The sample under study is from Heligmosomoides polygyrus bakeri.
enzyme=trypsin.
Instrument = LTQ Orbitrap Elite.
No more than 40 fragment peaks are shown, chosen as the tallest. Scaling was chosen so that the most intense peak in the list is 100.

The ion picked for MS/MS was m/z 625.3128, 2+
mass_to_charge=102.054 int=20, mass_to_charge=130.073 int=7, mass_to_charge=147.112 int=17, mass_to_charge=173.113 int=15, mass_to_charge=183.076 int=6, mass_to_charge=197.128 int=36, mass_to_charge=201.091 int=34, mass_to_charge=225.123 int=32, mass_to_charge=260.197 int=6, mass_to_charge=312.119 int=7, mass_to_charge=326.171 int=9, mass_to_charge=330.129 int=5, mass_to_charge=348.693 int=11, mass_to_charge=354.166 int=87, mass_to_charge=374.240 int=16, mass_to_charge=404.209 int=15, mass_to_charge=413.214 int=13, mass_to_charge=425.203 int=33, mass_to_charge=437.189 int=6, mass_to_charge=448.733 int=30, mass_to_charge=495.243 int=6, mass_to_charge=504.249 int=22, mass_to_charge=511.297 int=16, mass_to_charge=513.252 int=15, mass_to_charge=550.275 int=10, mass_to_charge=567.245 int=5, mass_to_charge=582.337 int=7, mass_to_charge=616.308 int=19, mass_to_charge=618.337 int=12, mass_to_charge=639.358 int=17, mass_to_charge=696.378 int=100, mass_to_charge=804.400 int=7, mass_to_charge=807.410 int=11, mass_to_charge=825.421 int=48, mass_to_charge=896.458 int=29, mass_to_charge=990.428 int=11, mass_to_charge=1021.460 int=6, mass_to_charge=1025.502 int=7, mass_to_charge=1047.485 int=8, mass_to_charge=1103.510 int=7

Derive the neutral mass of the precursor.
Take the m/z, subtract 1.00728, multiply what remains by 2, and you get 1248.611 Da.

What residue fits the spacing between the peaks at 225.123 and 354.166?
The gap equals 129.043 and corresponds to glutamate (E), which has a residue mass of 129.043.

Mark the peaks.
imm(E) 102.054
y(1) 147.112
a(2) 197.128
b(2) 225.123
y(2) 260.197
int. EAE-H2O 312.119
a(3) 326.171
int. EAE 330.129
y(7)++ 348.693
b(3) 354.166
y(3) 374.240
y(8)-H2O++ 404.209
y(8)++ 413.214
b(4) 425.203
y(9)++ 448.733
y(10)-H2O++ 504.249
y(4) 511.297
y(10)++ 513.252
y(5) 582.337
p-H2O++ 616.308
y(6) 639.358
y(7) 696.378
y(8)-H2O 807.410
y(8) 825.421
y(9) 896.458
b(10) 990.428
y(10) 1025.502
b(11) 1103.510

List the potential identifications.
- [Gln->pyro-Glu]-QIEAEGGAHNIK	99%